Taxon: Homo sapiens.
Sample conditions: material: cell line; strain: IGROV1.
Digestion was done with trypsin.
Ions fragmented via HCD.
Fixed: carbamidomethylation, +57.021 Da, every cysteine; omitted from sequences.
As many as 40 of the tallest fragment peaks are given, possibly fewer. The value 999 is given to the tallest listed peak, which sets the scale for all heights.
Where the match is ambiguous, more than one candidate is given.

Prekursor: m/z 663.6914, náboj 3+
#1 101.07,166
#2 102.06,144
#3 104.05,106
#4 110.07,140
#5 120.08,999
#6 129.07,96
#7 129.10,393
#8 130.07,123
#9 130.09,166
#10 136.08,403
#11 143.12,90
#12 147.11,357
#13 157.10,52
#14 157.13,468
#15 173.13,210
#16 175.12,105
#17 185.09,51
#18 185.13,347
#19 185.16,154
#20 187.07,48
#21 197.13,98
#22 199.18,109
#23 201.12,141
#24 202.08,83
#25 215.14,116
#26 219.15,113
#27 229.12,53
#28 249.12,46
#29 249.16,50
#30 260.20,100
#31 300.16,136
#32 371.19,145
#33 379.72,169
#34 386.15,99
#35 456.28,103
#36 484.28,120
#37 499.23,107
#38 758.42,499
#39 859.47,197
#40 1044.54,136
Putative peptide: ALEGIISNFGQTPCQLLK
Conf.: probable
Modifications: only the fixed ones
Share of listed intensity explained: 74%
Bond coverage: 8 of 17
Residues the ladder does not order: A1-L2, E3-G4, I6-F9, G10-Q11, P13-L16
Fragment annotation:
  120.08 immonium F
  758.42 y(6)
  157.13 a(2)
  129.10 y(1)-H2O
  147.11 y(1)
  185.13 b(2)
  173.13 int. IS-CO
  859.47 y(7)
  379.72 y(6) 2+
  130.09 y(1)-NH3
  101.07 immonium Q
  371.19 b(4)
  102.06 immonium E
  201.12 int. IS
  300.16 int. LEG
  1044.54 y(9)
  484.28 b(5)
  499.23 int. PCQL
  456.28 a(5)
  260.20 y(2)
  386.15 int. PCQ
  202.08 int. SN
  187.07 int. EG